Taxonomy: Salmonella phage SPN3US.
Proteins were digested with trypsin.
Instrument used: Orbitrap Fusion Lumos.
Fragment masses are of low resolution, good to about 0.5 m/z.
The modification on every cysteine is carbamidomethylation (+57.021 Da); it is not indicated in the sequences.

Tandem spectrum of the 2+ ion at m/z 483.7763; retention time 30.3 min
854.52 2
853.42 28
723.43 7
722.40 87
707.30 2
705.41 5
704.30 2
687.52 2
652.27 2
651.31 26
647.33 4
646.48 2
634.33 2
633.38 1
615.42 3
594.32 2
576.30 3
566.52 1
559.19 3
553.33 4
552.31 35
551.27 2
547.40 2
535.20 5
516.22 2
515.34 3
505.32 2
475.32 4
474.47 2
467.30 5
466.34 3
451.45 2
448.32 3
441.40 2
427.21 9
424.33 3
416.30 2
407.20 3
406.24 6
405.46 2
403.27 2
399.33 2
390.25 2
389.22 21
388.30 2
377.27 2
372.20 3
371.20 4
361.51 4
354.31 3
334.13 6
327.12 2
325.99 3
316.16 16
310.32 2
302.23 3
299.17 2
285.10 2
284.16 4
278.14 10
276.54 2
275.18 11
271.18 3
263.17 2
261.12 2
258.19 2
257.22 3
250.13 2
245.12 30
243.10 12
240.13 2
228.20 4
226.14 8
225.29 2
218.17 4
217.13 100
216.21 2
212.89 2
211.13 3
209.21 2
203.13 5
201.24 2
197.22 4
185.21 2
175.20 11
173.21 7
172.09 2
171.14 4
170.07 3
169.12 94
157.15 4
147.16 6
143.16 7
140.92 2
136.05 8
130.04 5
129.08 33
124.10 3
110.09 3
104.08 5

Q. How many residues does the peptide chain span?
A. Number of residues: 8.

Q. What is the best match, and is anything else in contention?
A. LMAVYNKK
Estimated confidence: 0.99

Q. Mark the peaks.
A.
y1: 147.16
y2: 275.18
y3: 389.22
y4: 552.31
y5: 651.31
y6: 722.40
y7: 853.42
y7^2: 427.21
b2: 245.12
b3: 316.16
y1-H2O: 129.08
y2-H2O: 257.22
y3-H2O: 371.20
y6-NH3: 705.41
a2: 217.13
Imm-M: 104.08
Imm-Y: 136.05
y3+i: 390.25
y4+i: 553.33
y5+i: 652.27
y6+i: 723.43
y7+i: 854.52